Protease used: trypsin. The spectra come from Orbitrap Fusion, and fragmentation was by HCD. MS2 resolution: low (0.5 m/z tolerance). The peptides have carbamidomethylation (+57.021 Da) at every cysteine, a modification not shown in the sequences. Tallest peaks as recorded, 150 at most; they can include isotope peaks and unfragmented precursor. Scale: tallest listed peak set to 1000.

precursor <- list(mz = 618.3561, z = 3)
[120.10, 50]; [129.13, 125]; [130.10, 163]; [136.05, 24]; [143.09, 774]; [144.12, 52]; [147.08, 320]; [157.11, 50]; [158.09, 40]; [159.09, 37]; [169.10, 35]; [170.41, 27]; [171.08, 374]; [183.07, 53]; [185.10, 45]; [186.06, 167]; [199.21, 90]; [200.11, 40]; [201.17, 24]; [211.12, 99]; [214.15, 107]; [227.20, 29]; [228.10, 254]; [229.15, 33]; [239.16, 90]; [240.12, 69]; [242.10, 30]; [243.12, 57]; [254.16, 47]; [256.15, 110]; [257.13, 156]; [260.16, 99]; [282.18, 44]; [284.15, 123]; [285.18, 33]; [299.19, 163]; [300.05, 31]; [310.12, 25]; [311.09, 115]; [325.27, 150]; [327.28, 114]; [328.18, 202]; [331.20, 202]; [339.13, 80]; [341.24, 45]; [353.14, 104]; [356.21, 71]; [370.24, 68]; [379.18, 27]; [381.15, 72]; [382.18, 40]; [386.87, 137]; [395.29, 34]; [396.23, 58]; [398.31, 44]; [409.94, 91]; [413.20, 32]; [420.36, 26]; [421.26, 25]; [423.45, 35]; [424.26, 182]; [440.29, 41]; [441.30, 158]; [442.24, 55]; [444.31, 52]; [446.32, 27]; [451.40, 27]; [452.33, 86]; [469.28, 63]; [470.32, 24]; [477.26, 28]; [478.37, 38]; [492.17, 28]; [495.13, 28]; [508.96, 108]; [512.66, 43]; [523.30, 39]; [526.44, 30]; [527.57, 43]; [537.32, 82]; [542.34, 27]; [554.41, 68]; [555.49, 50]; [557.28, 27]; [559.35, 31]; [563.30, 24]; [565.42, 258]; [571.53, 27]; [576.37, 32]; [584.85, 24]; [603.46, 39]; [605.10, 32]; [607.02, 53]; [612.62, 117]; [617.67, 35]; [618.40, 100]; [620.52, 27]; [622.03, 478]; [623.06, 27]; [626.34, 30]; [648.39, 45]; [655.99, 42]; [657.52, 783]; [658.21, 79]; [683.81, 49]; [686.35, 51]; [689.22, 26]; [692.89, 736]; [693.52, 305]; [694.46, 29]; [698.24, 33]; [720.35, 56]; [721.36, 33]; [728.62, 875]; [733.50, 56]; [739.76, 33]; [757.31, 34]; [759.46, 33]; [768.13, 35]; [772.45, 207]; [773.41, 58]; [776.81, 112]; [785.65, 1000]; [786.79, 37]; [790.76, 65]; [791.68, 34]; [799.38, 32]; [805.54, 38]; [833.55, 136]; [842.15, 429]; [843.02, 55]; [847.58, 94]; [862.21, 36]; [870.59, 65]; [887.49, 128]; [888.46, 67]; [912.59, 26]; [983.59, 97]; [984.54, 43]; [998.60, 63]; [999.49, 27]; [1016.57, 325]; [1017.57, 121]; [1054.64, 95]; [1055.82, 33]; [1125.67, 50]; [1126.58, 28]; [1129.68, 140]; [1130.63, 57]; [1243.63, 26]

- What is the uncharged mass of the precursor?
  Taking the proton mass 1.00728 off the m/z and then multiplying by 3 gives 1852.046 Da.

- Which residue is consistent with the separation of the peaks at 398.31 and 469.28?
  Observed difference: 70.97. Matching residue: alanine (A). Residue mass: 71.04.

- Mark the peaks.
  129.13: y1-H2O; 130.10: y1-NH3; 143.09: a2; 147.08: y1; 171.08: b2; 256.15: a3; 260.16: y2; 284.15: b3; 331.20: y3; 381.15: b4-NH3; 386.87: y7++; 398.31: b4; 441.30: a5; 446.32: y4; 452.33: b5-NH3; 469.28: b5; 470.32: b5 M+1; 508.96: y9++; 559.35: y5; 565.42: y10++; 612.62: precursor-H2O+++; 622.03: y11++; 657.52: y12++; 692.89: y13++; 728.62: y14++; 772.45: y7; 773.41: y7 M+1; 785.65: y15++; 842.15: y16++; 887.49: y8; 888.46: y8 M+1; 1016.57: y9; 1017.57: y9 M+1; 1129.68: y10; 1130.63: y10 M+1

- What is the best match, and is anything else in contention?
  GLLNAAALIEDGRLDAIK (confident)

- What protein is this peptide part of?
  Xylose isomerase (xylA, A0ABU5LPV6, Sphingomonas sanguinis), residues 367 to 384 (shared; other genes: 2).

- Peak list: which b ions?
  b2, b3, b4 and b5.

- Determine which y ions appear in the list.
  y1, y2, y3, y4, y5, y7, y8, y9, y10, y11, y12, y13, y14, y15 and y16.

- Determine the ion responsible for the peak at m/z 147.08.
  At m/z 147.08 the ion is y1, which denotes the last residue (K), charge 1+.